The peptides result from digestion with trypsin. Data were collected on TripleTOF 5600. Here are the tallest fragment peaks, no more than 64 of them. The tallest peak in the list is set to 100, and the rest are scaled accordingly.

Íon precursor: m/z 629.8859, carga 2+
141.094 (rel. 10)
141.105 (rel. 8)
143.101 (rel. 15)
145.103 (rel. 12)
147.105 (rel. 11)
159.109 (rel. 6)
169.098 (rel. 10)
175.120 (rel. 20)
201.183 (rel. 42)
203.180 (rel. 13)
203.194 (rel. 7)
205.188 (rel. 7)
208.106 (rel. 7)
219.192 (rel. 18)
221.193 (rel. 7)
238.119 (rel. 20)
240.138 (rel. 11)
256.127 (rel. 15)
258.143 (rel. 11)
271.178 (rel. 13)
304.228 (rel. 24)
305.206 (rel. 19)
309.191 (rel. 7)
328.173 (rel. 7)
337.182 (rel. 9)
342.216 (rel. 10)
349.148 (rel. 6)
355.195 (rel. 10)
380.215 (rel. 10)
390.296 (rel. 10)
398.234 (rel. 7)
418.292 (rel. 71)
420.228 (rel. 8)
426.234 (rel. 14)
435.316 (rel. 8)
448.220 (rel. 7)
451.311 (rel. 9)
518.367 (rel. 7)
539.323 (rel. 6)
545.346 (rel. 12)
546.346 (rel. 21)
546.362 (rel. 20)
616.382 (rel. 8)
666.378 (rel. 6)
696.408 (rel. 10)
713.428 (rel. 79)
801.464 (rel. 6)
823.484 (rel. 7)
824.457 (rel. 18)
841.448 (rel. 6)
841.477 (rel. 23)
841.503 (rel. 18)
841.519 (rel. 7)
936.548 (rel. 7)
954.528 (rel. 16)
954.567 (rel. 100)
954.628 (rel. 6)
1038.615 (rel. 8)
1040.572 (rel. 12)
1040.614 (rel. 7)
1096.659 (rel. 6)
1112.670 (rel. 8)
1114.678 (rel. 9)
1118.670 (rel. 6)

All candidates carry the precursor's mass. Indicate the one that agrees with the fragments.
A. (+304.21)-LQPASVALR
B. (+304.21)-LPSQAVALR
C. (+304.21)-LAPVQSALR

The answer is A. Looking at matched b and y ions, we get 8 for A, 4 for B and 3 for C.

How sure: 99%
Fragment assignments: {"169.10": "internal PA", "175.12": "y1", "238.12": "internal PAS-H2O", "256.13": "internal PAS", "258.14": "internal ASV", "271.18": "y2-NH3", "342.22": "y3-NH3", "390.30": "a1", "418.29": "b1", "426.23": "internal PASVA", "518.37": "a2", "539.32": "internal PASVAL", "545.35": "y5", "546.36": "b2", "616.38": "y6", "696.41": "y7-NH3", "713.43": "y7", "801.46": "b5", "823.48": "y8-H2O", "824.46": "y8-NH3", "841.48": "y8", "954.57": "b7-NH3"}